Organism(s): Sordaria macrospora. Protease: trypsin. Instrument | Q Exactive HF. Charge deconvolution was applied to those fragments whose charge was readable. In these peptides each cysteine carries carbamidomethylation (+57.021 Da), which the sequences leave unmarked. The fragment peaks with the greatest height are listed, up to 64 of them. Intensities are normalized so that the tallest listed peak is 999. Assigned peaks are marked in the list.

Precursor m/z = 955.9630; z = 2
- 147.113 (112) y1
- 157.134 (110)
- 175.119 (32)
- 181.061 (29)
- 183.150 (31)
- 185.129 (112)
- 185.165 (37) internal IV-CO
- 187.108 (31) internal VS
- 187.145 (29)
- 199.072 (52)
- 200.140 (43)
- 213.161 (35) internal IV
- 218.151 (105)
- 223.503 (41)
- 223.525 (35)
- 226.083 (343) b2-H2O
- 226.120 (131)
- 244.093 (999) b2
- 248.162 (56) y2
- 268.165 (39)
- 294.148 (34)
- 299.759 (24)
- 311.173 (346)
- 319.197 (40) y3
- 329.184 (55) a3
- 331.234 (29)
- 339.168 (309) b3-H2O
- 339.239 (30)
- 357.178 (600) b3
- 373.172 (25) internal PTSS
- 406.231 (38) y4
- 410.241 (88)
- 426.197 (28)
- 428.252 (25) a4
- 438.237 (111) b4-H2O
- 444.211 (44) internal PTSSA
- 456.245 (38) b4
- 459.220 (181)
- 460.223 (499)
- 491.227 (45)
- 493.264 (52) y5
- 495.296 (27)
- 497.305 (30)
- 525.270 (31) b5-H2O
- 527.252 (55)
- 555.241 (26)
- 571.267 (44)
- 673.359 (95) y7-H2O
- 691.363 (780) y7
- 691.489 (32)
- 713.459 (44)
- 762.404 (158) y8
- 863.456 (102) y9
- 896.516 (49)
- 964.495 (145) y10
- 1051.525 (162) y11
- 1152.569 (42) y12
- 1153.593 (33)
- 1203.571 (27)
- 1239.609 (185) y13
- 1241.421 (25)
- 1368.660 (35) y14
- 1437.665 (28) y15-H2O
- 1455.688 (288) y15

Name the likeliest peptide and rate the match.
ENIVSESTSTTAPTSSATK (99%)

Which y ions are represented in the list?
y1, y2, y3, y4, y5, y7, y8, y9, y10, y11, y12, y13, y14 and y15.

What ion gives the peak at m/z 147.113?
The ion observed at m/z 147.113 is y1. It represents the last residue (K), charge 1+.

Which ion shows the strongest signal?
You are looking at b2 at m/z 244.093, which corresponds to the first 2 residues (EN), charge 1+.